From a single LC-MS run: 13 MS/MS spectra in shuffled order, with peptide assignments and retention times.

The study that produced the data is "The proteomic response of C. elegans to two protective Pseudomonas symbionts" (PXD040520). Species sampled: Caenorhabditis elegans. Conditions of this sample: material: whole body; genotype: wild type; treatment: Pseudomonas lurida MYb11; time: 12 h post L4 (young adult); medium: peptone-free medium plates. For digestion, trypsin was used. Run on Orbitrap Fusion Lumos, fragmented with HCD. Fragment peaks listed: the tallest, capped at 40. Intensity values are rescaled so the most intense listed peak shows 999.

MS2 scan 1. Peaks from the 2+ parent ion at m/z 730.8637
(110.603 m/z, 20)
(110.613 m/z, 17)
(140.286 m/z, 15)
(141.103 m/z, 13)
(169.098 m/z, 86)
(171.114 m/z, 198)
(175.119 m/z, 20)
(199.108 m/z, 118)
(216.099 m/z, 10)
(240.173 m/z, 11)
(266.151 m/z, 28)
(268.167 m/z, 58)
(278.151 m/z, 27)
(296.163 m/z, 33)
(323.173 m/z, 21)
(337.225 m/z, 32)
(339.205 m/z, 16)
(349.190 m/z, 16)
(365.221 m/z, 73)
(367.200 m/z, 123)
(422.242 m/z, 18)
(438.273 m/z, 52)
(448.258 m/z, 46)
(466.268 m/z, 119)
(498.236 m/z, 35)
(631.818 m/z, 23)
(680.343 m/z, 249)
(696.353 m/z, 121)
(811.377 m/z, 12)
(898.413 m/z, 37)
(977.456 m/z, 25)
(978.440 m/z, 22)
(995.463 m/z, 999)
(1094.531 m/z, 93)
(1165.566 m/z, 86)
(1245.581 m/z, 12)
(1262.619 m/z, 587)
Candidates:
- TPPAVPSDFC[Carbamidomethyl]TIR | 99%
Peak assignments: 141.103 is PA-CO internal, 169.098 is PA internal, 171.114 is a2, 175.119 is y1, 199.108 is b2, 266.151 is PPA internal, 268.167 is a3, 278.151 is b3-H2O, 296.163 is b3, 339.205 is a4, 349.190 is b4-H2O, 365.221 is PPAV internal, 367.200 is b4, 438.273 is a5, 448.258 is b5-H2O, 466.268 is b5, 498.236 is y8 2+, 631.818 is y11 2+, 680.343 is y12 2+, 696.353 is y5, 811.377 is y6, 898.413 is y7, 977.456 is y8-H2O, 978.440 is y8-NH3, 995.463 is y8, 1094.531 is y9, 1165.566 is y10, 1262.619 is y11
RT: 102.5 min

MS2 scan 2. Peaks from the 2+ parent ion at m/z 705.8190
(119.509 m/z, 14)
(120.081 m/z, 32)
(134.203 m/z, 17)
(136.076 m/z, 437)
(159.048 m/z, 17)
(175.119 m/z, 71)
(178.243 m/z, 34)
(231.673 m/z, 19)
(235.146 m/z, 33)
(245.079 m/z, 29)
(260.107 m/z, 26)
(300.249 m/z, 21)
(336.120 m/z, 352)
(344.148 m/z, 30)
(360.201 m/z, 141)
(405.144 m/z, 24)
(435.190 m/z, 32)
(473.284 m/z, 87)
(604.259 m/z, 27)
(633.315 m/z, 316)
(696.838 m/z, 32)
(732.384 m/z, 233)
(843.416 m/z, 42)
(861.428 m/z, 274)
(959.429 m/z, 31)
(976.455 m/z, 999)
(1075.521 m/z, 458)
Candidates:
- DGYVDEVC[Carbamidomethyl]LGQR | 99%
Peak assignments: 136.076 is imm Y, 175.119 is y1, 245.079 is DE internal, 260.107 is VC[Carbamidomethyl] internal, 336.120 is b3, 344.148 is VDE internal, 360.201 is y3, 435.190 is b4, 473.284 is y4, 633.315 is y5, 732.384 is y6, 843.416 is y7-H2O, 861.428 is y7, 959.429 is y8-NH3, 976.455 is y8, 1075.521 is y9
RT: 97.4 min

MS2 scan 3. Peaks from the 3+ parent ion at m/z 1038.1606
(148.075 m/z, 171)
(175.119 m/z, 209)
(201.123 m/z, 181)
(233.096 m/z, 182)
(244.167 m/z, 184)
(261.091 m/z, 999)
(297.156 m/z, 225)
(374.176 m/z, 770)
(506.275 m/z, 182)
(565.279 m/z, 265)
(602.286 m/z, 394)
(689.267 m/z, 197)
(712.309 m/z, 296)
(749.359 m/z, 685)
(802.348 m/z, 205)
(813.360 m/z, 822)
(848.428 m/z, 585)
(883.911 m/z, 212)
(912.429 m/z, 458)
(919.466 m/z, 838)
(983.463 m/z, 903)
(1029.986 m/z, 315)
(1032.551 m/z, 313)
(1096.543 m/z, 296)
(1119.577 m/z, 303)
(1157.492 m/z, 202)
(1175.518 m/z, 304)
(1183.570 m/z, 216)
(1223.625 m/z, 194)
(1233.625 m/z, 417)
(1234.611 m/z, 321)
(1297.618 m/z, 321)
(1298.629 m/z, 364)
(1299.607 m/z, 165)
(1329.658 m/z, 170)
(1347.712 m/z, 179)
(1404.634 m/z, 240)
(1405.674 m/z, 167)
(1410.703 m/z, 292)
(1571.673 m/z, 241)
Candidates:
- MELIDLEDDTIDAEVLNSLAVTM[Oxidation]ENFR | 99%
Peak assignments: 175.119 is y1, 201.123 is SL internal, 233.096 is a2, 261.091 is b2, 374.176 is b3, 565.279 is y4, 602.286 is b5, 712.309 is y5, 749.359 is y6-CH4SO, 813.360 is y6, 848.428 is y7-CH4SO, 912.429 is y7, 919.466 is y8-CH4SO, 983.463 is y8, 1032.551 is y9-CH4SO, 1096.543 is y9, 1119.577 is y10-CH4SO, 1157.492 is b10-H2O, 1175.518 is b10, 1183.570 is y10, 1233.625 is y11-CH4SO, 1297.618 is y11, 1298.629 is y11 13C, 1410.703 is y12
RT: 170.5 min

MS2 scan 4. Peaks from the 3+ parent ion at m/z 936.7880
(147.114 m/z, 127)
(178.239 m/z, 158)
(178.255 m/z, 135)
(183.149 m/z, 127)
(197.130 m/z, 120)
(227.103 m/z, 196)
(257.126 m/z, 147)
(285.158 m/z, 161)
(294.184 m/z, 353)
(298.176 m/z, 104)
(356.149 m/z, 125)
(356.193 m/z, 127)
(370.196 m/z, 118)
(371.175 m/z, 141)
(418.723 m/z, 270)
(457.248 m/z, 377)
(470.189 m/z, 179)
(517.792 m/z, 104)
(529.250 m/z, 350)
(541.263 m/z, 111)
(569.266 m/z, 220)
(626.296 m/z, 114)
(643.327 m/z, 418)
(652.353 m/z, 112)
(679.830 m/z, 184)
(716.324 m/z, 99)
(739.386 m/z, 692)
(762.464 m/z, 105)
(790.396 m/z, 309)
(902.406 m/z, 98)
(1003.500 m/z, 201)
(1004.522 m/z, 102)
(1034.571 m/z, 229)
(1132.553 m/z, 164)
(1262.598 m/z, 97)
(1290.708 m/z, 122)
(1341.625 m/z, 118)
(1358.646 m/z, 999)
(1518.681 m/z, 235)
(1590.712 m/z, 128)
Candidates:
- SPLAC[Carbamidomethyl]PLPVVGQAC[Carbamidomethyl]PEENVFWYFK | 99%
Peak assignments: 147.114 is y1, 197.130 is PV internal, 227.103 is PE internal, 257.126 is GQA internal, 285.158 is VGQ internal, 294.184 is y2, 298.176 is b3, 356.149 is PEE internal, 356.193 is VGQA internal, 371.175 is C[Carbamidomethyl]PL internal, 457.248 is y3, 470.189 is PEEN internal, 529.250 is b5, 626.296 is b6, 643.327 is y4, 652.353 is PLAC[Carbamidomethyl]PL internal, 679.830 is y10 2+, 716.324 is PEENVF internal, 739.386 is b7, 790.396 is y5, 1003.500 is y7, 1034.571 is b10, 1132.553 is y8, 1290.708 is b13, 1341.625 is y10-NH3, 1358.646 is y10, 1518.681 is y11
RT: 160.6 min

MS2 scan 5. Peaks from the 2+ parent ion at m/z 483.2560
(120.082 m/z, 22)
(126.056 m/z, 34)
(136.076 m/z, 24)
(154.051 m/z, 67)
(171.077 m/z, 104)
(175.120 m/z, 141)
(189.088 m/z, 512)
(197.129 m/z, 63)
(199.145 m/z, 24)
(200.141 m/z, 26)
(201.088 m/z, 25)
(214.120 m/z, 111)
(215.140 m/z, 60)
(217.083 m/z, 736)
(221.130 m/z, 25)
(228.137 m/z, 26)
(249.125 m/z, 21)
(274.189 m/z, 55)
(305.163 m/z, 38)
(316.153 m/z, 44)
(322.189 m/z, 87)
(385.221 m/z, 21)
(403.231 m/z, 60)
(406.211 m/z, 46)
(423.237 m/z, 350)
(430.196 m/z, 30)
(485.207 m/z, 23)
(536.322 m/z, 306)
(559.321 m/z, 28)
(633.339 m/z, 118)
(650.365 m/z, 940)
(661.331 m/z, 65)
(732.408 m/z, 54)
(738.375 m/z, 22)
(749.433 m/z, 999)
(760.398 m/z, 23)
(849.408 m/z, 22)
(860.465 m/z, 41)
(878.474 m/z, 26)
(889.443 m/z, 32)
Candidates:
- SEVNITFR | 99%
Peak assignments: 120.082 is imm F, 175.120 is y1, 189.088 is a2, 197.129 is IT-H2O internal, 200.141 is NI-CO internal, 214.120 is VN internal, 215.140 is IT internal, 217.083 is b2, 221.130 is TF-CO internal, 228.137 is NI internal, 249.125 is TF internal, 305.163 is y2-NH3, 316.153 is b3, 322.189 is y2, 406.211 is y3-NH3, 423.237 is y3, 430.196 is b4, 536.322 is y4, 633.339 is y5-NH3, 650.365 is y5, 732.408 is y6-NH3, 749.433 is y6, 860.465 is y7-H2O, 878.474 is y7
RT: 82.7 min

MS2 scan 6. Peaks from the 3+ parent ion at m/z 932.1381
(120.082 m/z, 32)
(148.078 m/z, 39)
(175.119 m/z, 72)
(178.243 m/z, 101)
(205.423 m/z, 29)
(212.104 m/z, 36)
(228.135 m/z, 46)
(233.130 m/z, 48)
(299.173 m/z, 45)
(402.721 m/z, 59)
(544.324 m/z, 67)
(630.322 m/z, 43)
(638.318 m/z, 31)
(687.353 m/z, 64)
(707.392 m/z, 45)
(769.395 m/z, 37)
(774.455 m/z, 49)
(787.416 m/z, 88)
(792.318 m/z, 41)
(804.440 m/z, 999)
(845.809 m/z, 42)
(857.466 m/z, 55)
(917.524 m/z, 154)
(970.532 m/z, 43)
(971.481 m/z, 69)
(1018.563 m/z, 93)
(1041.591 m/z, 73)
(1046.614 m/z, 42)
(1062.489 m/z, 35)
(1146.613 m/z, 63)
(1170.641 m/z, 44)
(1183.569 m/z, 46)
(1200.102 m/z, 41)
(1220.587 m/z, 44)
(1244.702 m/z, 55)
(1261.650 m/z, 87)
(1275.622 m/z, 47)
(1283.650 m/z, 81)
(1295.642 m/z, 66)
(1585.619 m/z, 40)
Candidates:
- IGIGAQM[Oxidation]LGLAQGC[Carbamidomethyl]FDQTIPYLQQR | 99%
Peak assignments: 120.082 is imm F, 175.119 is y1, 228.135 is GIG internal, 299.173 is GIGA internal, 402.721 is y6 2+, 544.324 is y4, 687.353 is b7, 707.392 is y5, 787.416 is y6-NH3, 804.440 is y6, 857.466 is b9, 917.524 is y7, 970.532 is b10, 1018.563 is y8, 1041.591 is b11, 1146.613 is y9, 1183.569 is y20-NH3 2+, 1261.650 is y10
RT: 148.1 min

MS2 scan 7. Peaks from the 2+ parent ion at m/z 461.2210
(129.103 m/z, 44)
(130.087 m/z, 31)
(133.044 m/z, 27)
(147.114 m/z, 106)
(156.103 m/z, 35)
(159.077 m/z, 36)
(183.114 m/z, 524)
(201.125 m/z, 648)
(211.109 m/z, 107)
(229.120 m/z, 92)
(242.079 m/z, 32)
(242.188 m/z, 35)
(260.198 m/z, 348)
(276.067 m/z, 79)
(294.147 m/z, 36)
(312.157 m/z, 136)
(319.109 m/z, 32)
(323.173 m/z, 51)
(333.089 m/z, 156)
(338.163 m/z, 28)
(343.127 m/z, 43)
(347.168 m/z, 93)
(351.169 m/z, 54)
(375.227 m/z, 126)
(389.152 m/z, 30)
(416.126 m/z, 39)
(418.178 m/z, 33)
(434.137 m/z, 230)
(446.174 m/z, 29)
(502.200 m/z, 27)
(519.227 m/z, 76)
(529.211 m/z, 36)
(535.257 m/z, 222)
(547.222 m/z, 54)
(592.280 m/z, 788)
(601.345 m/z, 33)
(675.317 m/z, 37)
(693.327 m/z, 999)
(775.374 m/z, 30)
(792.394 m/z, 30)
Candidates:
- EVTGC[Carbamidomethyl]DLK | 99%
Peak assignments: 129.103 is y1-H2O, 130.087 is y1-NH3, 133.044 is imm C(cam), 147.114 is y1, 159.077 is TG internal, 201.125 is a2, 211.109 is b2-H2O, 229.120 is b2, 242.188 is y2-H2O, 260.198 is y2, 276.067 is C[Carbamidomethyl]D internal, 312.157 is b3-H2O, 319.109 is TGC[Carbamidomethyl] internal, 333.089 is GC[Carbamidomethyl]D internal, 338.163 is y6-H2O 2+, 347.168 is y6 2+, 375.227 is y3, 389.152 is C[Carbamidomethyl]DL internal, 418.178 is VTGC[Carbamidomethyl] internal, 434.137 is TGC[Carbamidomethyl]D internal, 446.174 is GC[Carbamidomethyl]DL internal, 519.227 is a5, 529.211 is b5-H2O, 535.257 is y4, 547.222 is b5, 592.280 is y5, 675.317 is y6-H2O, 693.327 is y6, 775.374 is y7-NH3, 792.394 is y7
RT: 36.0 min

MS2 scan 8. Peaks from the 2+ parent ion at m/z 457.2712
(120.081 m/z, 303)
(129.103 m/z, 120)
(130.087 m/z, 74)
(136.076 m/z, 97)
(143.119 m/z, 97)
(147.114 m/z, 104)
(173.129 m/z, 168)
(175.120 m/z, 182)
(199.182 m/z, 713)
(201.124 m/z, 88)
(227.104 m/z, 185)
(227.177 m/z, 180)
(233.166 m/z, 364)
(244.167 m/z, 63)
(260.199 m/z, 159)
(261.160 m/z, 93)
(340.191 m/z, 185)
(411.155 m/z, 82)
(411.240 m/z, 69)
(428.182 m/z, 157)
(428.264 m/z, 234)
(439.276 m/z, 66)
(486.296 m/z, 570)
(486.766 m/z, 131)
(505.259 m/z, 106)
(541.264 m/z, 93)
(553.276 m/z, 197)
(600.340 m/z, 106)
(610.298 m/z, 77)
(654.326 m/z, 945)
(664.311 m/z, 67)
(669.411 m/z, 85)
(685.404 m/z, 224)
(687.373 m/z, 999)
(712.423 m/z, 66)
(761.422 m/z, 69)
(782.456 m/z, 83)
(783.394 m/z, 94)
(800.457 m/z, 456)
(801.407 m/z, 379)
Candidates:
- ILSNPELK | 99%
Peak assignments: 129.103 is y1-H2O, 130.087 is y1-NH3, 147.114 is y1, 173.129 is LS-CO internal, 199.182 is a2, 201.124 is LS internal, 227.104 is PE internal, 227.177 is b2, 260.199 is y2, 340.191 is PEL internal, 428.182 is SNPE internal, 486.296 is y4, 600.340 is y5, 687.373 is y6, 800.457 is y7
RT: 64.1 min

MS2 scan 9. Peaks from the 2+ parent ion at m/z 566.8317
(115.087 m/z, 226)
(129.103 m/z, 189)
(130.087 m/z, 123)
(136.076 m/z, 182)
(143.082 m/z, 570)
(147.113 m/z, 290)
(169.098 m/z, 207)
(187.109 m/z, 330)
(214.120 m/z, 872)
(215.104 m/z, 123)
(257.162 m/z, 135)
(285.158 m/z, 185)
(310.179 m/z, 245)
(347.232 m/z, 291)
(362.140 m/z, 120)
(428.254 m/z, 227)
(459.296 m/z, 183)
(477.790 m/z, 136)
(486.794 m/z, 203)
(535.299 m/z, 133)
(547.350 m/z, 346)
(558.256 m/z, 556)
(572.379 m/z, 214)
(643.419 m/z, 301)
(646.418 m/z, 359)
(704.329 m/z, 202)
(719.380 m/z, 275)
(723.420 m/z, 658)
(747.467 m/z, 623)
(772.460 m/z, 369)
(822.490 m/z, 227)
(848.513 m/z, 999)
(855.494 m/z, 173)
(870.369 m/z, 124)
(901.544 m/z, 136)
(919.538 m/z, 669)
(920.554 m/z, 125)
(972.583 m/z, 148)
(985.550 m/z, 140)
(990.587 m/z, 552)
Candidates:
- AAAATTVSISLK | 99%
Peak assignments: 115.087 is a2, 129.103 is y1-H2O, 130.087 is y1-NH3, 143.082 is b2, 147.113 is y1, 169.098 is VS-H2O internal, 187.109 is VS internal, 214.120 is b3, 257.162 is a4, 285.158 is b4, 347.232 is y3, 486.794 is y10-H2O 2+, 547.350 is y5, 646.418 is y6, 747.467 is y7, 848.513 is y8, 901.544 is y9-H2O, 972.583 is y10-H2O, 990.587 is y10
Another precursor seems to contribute: DVM[Oxidation]EAIVNVK, 2+, precursor 567.30. Ions: 215.104 is b2, 362.140 is b3, 459.296 is y4, 572.379 is y5, 643.419 is y6, 772.460 is y7
RT: 83.5 min

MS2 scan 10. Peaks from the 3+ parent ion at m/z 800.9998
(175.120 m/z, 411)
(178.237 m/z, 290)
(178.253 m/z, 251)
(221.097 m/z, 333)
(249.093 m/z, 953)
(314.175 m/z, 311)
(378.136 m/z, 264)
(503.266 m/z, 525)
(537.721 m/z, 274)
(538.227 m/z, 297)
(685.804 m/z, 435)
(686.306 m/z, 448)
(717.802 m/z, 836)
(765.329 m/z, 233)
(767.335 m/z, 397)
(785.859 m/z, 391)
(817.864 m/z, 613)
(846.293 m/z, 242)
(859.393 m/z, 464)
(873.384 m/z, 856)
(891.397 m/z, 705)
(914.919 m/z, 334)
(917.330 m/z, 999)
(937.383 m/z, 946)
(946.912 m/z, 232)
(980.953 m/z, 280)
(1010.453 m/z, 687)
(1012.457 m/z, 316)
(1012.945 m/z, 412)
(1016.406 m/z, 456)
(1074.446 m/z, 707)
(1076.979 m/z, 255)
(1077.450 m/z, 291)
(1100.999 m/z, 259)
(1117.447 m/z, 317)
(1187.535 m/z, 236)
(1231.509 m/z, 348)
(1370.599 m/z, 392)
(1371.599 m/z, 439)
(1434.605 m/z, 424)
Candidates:
- M[Oxidation]TENQFTVSC[Carbamidomethyl]LHGDM[Oxidation]DQAER | 99%
Peak assignments: 175.120 is y1, 221.097 is a2, 249.093 is b2, 378.136 is b3, 503.266 is y4, 537.721 is y9 2+, 538.227 is y9 2+ 13C, 685.804 is y12-CH4SO 2+, 686.306 is y12-CH4SO 2+ 13C, 717.802 is y12 2+, 765.329 is y6, 767.335 is y13 2+, 785.859 is y14-CH4SO 2+, 817.864 is y14 2+, 859.393 is y15-CH4SO 2+, 873.384 is y8-CH4SO, 891.397 is y15 2+, 937.383 is y8, 946.912 is y16-NH3 2+, 1012.457 is y17 2+, 1074.446 is y9, 1076.979 is y18 2+, 1187.535 is y10, 1370.599 is y12-CH4SO, 1371.599 is y12-CH4SO 13C, 1434.605 is y12
RT: 78.1 min

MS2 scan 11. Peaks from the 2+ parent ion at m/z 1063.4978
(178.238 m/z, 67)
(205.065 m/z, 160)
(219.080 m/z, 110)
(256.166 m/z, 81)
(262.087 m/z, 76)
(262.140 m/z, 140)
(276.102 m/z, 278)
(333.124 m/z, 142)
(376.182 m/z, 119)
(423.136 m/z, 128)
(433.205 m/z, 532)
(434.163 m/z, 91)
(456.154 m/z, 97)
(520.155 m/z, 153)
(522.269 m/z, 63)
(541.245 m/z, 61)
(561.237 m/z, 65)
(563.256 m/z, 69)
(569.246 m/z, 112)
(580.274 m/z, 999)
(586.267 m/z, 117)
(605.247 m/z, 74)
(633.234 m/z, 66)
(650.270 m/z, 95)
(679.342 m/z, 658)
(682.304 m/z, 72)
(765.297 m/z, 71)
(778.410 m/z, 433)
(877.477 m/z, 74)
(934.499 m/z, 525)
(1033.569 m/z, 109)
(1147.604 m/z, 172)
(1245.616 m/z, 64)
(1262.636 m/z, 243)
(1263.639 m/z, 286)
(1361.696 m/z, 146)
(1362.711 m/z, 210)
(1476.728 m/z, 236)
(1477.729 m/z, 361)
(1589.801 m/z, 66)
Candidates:
- GM[Oxidation]AM[Oxidation]NLDVDNVGVVVFGNDK | 99%
Peak assignments: 205.065 is b2, 219.080 is M[Oxidation]A internal, 256.166 is VGV internal, 262.087 is M[Oxidation]N internal, 262.140 is y2, 276.102 is b3, 333.124 is AM[Oxidation]N internal, 376.182 is y3, 423.136 is b4, 433.205 is y4, 520.155 is b5-NH3, 563.256 is y5-NH3, 580.274 is y5, 586.267 is b6-CH4SO, 633.234 is b6-NH3, 650.270 is b6, 679.342 is y6, 765.297 is b7, 778.410 is y7, 877.477 is y8, 934.499 is y9, 1033.569 is y10, 1147.604 is y11, 1245.616 is y12-NH3, 1262.636 is y12, 1263.639 is y12 13C, 1361.696 is y13, 1362.711 is y13 13C, 1476.728 is y14, 1477.729 is y14 13C, 1589.801 is y15
RT: 128.1 min

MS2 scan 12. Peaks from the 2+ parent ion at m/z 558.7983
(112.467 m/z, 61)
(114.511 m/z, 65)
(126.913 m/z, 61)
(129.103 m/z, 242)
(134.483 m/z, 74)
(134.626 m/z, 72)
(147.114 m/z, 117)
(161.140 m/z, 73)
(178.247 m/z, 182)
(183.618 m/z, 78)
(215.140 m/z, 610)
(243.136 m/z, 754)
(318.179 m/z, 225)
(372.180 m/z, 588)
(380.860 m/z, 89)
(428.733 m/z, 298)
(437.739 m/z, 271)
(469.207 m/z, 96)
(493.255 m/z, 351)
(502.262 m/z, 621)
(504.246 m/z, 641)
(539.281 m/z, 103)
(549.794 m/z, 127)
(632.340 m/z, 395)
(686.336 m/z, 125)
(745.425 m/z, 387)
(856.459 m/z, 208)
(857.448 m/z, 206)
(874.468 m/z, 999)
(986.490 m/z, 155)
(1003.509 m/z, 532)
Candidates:
- IEELKGEGNK | 99%
Peak assignments: 129.103 is y1-H2O, 147.114 is y1, 215.140 is a2, 243.136 is b2, 318.179 is y3, 372.180 is b3, 428.733 is y8-H2O 2+, 437.739 is y8 2+, 493.255 is y9-H2O 2+, 502.262 is y9 2+, 504.246 is y5, 549.794 is parent-H2O 2+, 632.340 is y6, 745.425 is y7, 856.459 is y8-H2O, 857.448 is y8-NH3, 874.468 is y8, 986.490 is y9-NH3, 1003.509 is y9
RT: 29.0 min

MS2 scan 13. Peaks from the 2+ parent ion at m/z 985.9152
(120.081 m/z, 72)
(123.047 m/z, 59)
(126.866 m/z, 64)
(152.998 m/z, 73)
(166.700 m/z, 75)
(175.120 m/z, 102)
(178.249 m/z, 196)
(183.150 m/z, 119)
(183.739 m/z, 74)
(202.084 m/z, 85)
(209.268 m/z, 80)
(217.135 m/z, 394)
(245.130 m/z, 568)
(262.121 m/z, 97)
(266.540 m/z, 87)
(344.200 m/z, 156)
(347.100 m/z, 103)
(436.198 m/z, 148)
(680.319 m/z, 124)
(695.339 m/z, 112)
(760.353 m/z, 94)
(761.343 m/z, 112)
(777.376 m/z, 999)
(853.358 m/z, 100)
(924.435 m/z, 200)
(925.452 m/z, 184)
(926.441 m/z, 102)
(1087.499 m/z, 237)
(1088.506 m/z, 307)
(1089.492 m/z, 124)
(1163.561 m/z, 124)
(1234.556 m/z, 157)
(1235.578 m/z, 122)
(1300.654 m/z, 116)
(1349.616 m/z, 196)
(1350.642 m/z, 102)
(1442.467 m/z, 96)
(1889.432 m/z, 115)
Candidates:
- DAC[Carbamidomethyl]EFNFYFPPFTC[Carbamidomethyl]R | 99%
Peak assignments: 120.081 is imm F, 175.120 is y1, 347.100 is b3, 436.198 is y3, 680.319 is y5, 760.353 is y6-NH3, 777.376 is y6, 924.435 is y7, 1087.499 is y8, 1088.506 is y8 13C, 1234.556 is y9
RT: 160.2 min